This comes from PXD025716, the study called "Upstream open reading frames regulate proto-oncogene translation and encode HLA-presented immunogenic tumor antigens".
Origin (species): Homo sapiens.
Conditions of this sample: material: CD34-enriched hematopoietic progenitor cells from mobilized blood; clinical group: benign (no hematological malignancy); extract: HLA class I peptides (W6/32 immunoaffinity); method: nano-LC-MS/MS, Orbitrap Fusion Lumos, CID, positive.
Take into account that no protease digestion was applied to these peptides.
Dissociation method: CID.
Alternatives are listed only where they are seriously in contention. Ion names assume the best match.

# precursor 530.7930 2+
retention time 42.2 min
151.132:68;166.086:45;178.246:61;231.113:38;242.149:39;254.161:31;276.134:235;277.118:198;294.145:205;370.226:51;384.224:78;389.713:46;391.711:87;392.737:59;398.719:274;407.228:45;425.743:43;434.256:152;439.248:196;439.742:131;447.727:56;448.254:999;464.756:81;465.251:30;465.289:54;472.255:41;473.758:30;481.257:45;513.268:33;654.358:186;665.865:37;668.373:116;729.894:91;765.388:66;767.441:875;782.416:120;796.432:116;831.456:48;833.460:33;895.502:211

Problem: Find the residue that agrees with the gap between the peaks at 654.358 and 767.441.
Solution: The residue mass of leucine or isoleucine (L/I) is 113.084, which matches the gap of 113.083.

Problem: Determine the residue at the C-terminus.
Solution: Phenylalanine, written F.

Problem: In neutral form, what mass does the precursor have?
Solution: That works out to 1059.571 Da: (m/z − 1.00728) × 2.

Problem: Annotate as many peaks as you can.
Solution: {"448.25": "b8 2+", "767.44": "b7", "276.13": "y2-H2O", "895.50": "b8", "294.15": "y2", "277.12": "y2-NH3", "439.25": "b8-H2O 2+", "654.36": "b6", "439.74": "b8-NH3 2+", "668.37": "int. PRETAI", "384.22": "b7 2+", "166.09": "y1", "481.26": "y8 2+", "407.23": "y3", "472.26": "y8-H2O 2+", "242.15": "int. IQ", "254.16": "int. PR", "465.25": "b4-NH3"}

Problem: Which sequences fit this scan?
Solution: VPRETAIQF
Match probability: 0.99

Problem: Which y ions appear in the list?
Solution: y1, y2, y3 and y8.

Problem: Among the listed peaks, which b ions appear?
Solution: b6, b7 and b8.

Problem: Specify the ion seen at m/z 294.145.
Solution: m/z 294.145 is due to y2, that is, the last 2 residues (QF), charge 1+.